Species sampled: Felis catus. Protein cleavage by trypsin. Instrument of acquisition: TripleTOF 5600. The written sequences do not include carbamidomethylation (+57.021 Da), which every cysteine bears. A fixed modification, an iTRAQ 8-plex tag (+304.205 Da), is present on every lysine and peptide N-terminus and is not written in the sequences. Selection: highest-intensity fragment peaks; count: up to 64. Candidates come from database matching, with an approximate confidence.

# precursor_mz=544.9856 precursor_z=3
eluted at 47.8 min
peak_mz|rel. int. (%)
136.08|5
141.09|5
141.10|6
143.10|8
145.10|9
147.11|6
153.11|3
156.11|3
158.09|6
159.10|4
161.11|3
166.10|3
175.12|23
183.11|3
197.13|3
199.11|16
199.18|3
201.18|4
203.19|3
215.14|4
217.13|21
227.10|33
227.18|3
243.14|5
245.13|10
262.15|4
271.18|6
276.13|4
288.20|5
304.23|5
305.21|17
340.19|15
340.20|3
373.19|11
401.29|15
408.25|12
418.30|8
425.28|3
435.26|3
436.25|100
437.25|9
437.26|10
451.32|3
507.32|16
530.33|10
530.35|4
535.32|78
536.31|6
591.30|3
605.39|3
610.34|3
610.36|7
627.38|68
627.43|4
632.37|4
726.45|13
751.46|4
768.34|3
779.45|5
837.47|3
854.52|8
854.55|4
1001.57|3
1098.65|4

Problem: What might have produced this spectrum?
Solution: MVPFQVPEILR
How sure: 99%

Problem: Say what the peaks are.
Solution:
b(1)+ 436.25
b(2)+ 535.32
y(5)+ 627.38
int(PE) 227.10
y(1)+ 175.12
int(PF-CO) 217.13
intact tag 305.21
int(PE-CO) 199.11
a(2)+ 507.32
y(3)+ 401.29
int(PEI) 340.19
y(6)+ 726.45
a(1)+ 408.25
int(PFQ) 373.19
y(4)+ 530.33
int(PF) 245.13
y(7)+ 854.52
y(5)-NH3+ 610.36
y(1)-NH3+ 158.09
y(2)-NH3+ 271.18
y(2)+ 288.20
int(EI) 243.14
b(4)+ 779.45
int(EI-CO) 215.14
b(3)+ 632.37
int(FQ) 276.13
y(8)+ 1001.57
int(IL-CO) 199.18
y(7)-NH3+ 837.47
int(VP) 197.13
int(IL) 227.18

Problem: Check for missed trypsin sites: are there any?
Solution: It has none.

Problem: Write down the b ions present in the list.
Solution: b1, b2, b3 and b4.

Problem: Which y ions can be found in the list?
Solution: y1, y2, y3, y4, y5, y6, y7 and y8.